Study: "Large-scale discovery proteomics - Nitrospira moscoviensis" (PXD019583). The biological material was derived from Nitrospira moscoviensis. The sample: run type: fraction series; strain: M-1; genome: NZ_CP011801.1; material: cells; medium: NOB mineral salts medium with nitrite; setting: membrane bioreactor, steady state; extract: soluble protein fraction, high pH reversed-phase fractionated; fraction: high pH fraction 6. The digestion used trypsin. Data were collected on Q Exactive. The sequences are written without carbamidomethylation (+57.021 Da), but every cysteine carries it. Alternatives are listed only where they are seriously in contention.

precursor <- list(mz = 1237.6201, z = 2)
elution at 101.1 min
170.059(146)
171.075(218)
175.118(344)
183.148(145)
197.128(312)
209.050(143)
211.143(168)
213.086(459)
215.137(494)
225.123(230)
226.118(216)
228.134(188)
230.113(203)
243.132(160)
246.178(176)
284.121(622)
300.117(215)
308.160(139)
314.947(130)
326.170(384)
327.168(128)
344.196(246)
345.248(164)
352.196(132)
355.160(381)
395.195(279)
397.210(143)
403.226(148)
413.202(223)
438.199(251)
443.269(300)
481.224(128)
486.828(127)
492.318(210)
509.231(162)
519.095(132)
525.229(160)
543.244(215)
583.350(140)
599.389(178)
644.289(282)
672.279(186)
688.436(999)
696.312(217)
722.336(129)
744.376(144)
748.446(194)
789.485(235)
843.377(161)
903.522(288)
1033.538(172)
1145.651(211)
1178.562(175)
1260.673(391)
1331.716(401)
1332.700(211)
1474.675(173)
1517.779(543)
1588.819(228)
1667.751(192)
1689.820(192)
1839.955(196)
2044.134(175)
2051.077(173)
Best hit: EITSPDAATAWADELNTPVFVVK, near certain
Modifications: none
Chemical formula: C112H172N26O37
Monoisotopic mass: 2473.2377 Da
Precursor mass error: -4.9 ppm
Explained intensity: 47%
Protein: Succinate--CoA ligase [ADP-forming] subunit beta (sucC, A0A0K2G945)
Location: 24-46
Species: Nitrospira moscoviensis
Peak labels: y(2) at 246.178 | y(3) at 345.248 | y(4) at 492.318 | y(6) at 688.436 | y(7) at 789.485 | y(8) at 903.522 | y(10) at 1145.651 | y(11) at 1260.673 | y(12) at 1331.716 | y(13) at 1517.779 | y(14) at 1588.819 | b(2) at 243.132 | b(2)-H2O at 225.123 | b(3)-H2O at 326.170 | b(4)-H2O at 413.202 | b(7)-H2O at 696.312 | b(16)-H2O at 1667.751 | a(2) at 215.137 | int PDA at 284.121 | int SPD at 300.117 | int PVF at 344.196 | int PDAA at 355.160